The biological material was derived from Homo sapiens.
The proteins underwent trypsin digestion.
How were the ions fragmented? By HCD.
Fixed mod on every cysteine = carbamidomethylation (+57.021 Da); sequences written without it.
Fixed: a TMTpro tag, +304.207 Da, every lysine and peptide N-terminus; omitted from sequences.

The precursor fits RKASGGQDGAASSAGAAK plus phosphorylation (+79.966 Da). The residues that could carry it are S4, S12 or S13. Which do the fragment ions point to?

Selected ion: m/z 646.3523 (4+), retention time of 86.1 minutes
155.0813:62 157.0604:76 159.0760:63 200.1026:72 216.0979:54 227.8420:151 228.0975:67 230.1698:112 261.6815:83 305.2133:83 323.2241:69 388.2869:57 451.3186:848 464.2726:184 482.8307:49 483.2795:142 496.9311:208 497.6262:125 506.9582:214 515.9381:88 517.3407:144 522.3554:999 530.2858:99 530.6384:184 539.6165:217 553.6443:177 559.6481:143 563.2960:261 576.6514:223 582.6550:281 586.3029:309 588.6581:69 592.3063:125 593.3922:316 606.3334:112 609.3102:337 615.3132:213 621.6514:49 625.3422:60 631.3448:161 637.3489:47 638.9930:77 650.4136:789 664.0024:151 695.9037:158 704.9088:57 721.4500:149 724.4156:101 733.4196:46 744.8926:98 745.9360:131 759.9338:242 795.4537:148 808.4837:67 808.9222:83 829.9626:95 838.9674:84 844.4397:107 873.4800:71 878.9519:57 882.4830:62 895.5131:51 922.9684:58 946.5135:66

The site that agrees with b8^3 at 496.9311, b10^3 at 539.6165 and b11^3 at 563.2960 is S4 and not S12. Fits S4, not S13: b8^3 at 496.9311, b10^3 at 539.6165 and b11^3 at 563.2960. Modified at S4: RKAS(ph)GGQDGAASSAGAAK.

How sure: secure, 99%
Matched peaks: 159.0760 internal-AS, 200.1026 internal-GAA, 216.0979 internal-SAG, 261.6815 y2^2, 305.2133 whole tag, 451.3186 y1, 482.8307 b3^2, 496.9311 b8^3, 515.9381 b9^3, 517.3407 b4-H3PO4^2, 522.3554 y2, 539.6165 b10^3, 563.2960 b11^3, 592.3063 b12^3, 593.3922 y3, 650.4136 y4, 664.0024 b15^3, 695.9037 b8-H3PO4^2, 721.4500 y5, 724.4156 b9-H3PO4^2, 744.8926 b8^2, 759.9338 b10-H3PO4^2, 795.4537 b11-H3PO4^2, 808.4837 y6, 808.9222 b10^2, 838.9674 b12-H3PO4^2, 844.4397 b11^2, 878.9519 b12-H2O^2, 882.4830 b13-H3PO4^2, 895.5131 y7, 946.5135 b15-H3PO4^2